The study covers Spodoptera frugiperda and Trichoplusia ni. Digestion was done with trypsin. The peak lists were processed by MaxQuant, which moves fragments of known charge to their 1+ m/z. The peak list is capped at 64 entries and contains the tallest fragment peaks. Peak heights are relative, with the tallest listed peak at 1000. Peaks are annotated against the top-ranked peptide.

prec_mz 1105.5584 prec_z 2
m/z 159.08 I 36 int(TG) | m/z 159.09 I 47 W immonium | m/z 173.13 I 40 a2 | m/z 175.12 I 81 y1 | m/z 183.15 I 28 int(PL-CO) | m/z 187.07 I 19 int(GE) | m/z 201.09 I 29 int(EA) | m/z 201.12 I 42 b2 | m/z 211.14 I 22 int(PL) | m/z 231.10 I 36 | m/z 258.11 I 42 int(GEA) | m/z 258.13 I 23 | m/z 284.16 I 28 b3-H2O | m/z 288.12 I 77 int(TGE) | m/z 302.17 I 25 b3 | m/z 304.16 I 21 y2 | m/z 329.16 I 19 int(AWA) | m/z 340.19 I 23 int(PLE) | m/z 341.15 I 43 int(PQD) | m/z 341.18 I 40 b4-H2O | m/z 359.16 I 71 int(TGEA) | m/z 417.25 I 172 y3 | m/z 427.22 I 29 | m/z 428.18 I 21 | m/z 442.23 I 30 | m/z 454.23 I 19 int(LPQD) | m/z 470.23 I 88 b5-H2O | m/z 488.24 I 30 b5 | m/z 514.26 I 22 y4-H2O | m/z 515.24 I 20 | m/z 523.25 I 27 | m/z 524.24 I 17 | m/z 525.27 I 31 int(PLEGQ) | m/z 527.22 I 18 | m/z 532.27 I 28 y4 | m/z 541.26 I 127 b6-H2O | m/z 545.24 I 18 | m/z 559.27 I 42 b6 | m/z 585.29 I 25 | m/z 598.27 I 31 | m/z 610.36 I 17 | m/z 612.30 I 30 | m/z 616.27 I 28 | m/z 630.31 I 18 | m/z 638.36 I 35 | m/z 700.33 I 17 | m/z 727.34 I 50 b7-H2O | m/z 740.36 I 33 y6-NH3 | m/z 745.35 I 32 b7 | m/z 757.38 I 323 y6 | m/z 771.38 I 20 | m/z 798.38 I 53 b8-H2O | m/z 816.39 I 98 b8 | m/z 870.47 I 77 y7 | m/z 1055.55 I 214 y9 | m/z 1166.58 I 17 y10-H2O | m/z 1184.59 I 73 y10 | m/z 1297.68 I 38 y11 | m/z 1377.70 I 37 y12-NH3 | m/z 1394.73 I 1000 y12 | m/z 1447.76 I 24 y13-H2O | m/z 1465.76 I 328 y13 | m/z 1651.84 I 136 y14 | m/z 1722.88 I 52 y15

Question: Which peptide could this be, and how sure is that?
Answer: SLTGEAWAPLEGQLPQDLER
Probability: 99%

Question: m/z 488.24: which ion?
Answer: The peak at m/z 488.24 is the ion b5, which here means the first 5 residues (SLTGE), charge 1+.

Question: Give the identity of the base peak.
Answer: The peak at m/z 1394.73 belongs to y12, i.e. the last 12 residues (PLEGQLPQDLER), charge 1+.

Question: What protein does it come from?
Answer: Spectrin beta chain, non-erythrocytic 1 (LOC118278469, A0A9R0E5Y1, Spodoptera frugiperda), residues 387 to 406 (not unique: other genes encoding it, 1).

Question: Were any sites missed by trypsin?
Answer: None present.